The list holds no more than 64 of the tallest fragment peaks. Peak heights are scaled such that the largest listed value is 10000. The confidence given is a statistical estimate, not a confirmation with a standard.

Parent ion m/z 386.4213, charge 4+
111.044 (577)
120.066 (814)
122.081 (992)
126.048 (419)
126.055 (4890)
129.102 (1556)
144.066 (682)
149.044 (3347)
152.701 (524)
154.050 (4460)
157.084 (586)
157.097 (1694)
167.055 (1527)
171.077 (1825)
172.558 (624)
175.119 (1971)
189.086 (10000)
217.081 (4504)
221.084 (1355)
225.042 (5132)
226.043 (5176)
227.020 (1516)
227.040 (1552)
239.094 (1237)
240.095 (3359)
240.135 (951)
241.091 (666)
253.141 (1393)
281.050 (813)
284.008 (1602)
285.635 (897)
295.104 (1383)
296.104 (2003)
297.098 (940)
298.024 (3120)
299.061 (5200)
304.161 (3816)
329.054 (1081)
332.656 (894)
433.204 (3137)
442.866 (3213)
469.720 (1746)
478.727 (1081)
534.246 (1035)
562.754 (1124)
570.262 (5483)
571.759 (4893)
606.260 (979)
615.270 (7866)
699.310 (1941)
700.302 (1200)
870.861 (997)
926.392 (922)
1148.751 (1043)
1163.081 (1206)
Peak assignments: 175.119 -> y_1 +R | 304.161 -> y_2 +E | 433.204 -> y_3 +E | 570.262 -> y_4 +H | 285.635 -> y_4²⁺ | 699.310 -> y_5 +E | 478.727 -> y_7²⁺ +EK | 571.759 -> y_9²⁺ +GE | 615.270 -> y_10²⁺ +S | 442.866 -> y_11³⁺ +P | 217.081 -> b_2 +SE | 469.720 -> y_7-H2O²⁺ | 534.246 -> y_8-H2O²⁺ | 562.754 -> y_9-H2O²⁺ | 606.260 -> y_10-H2O²⁺ | 189.086 -> a_2
Proposed peptides:
- SEPSGEEKEHEER [99%]
PTMs: none
Elemental formula: C61H95N19O28
Theoretical neutral mass: 1541.6594 Da
Cleavages seen: 9 of 12
Protein: Protein FAM170A (FAM170A, A1A519)
Species: Homo sapiens

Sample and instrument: The sample was taken from Homo sapiens. The experiment used HCD for fragmentation.